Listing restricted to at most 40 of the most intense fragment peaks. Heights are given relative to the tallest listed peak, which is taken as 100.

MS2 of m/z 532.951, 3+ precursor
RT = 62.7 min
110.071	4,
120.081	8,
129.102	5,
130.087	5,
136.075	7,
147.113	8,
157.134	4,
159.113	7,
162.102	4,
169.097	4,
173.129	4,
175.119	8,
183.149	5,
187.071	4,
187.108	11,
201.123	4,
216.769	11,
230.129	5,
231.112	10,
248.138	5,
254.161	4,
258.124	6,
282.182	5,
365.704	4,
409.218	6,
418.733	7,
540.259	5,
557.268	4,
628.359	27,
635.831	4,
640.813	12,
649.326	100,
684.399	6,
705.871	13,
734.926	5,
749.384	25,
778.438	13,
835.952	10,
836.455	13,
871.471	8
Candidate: VSIPIRNNYMYAR (prob. 0.99)
Mods: none | Calculated mass: 1595.8242 Da | Explained intensity: 53% | Bonds covered: 6 of 12 | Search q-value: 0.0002 | Order taken from the database: P4-Y9, Y11-A12
Matched peaks:
110.071	4 = ?,
120.081	8 = ?,
129.102	5 = ?,
130.087	5 = ?,
136.075	7 = imm. Y,
147.113	8 = ?,
157.134	4 = ?,
159.113	7 = a2+,
162.102	4 = ?,
169.097	4 = b2-H2O+,
173.129	4 = int. SI-CO,
175.119	8 = y1+,
183.149	5 = ?,
187.071	4 = ?,
187.108	11 = b2+,
201.123	4 = int. SI,
216.769	11 = ?,
230.129	5 = ?,
231.112	10 = ?,
248.138	5 = ?,
254.161	4 = ?,
258.124	6 = ?,
282.182	5 = b3-H2O+,
365.704	4 = ?,
409.218	6 = y3+,
418.733	7 = ?,
540.259	5 = y4+,
557.268	4 = ?,
628.359	27 = ?,
635.831	4 = ?,
640.813	12 = y10-NH3++,
649.326	100 = y10++,
684.399	6 = ?,
705.871	13 = y11++,
734.926	5 = ?,
749.384	25 = y12++,
778.438	13 = ?,
835.952	10 = ?,
836.455	13 = ?,
871.471	8 = ?

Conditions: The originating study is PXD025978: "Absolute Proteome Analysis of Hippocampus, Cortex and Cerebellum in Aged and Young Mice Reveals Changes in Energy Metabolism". Sample origin: Mus musculus. Conditions of this sample: strain: C57BL/10J; extract: SDS lysate, MED FASP LysC and trypsin digest. Digested with trypsin. Fragmentation: HCD; instrument: Q Exactive HF.